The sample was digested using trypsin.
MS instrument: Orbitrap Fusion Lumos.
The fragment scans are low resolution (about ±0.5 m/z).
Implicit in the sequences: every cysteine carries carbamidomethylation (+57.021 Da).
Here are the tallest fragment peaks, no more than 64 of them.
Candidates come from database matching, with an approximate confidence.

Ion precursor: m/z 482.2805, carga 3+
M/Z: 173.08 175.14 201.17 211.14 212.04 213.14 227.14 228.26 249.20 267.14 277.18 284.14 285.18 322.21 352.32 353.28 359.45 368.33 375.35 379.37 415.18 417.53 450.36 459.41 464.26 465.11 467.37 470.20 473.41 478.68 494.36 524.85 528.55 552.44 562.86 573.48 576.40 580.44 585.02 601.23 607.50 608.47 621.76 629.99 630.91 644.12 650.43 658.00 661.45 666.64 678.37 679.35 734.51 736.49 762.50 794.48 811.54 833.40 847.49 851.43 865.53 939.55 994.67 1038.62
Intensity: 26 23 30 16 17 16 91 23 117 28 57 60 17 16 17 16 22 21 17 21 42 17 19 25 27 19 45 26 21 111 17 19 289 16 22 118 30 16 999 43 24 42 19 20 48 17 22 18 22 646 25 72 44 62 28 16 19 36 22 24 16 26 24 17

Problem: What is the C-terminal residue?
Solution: R, arginine.

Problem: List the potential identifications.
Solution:
1. IYIVQARPETVR - 0.99

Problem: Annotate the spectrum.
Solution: 585.02 -> y10++, 666.64 -> y11++, 528.55 -> y9++, 249.20 -> a2, 478.68 -> y8++, 277.18 -> b2, 601.23 -> y5, 175.14 -> y1, 379.37 -> y6++

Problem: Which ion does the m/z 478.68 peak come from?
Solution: The m/z 478.68 peak is y8++, meaning the last 8 residues (QARPETVR), charge 2+.

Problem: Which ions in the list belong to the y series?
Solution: y1, y5, y6, y8, y9, y10 and y11.

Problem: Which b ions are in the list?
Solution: b2.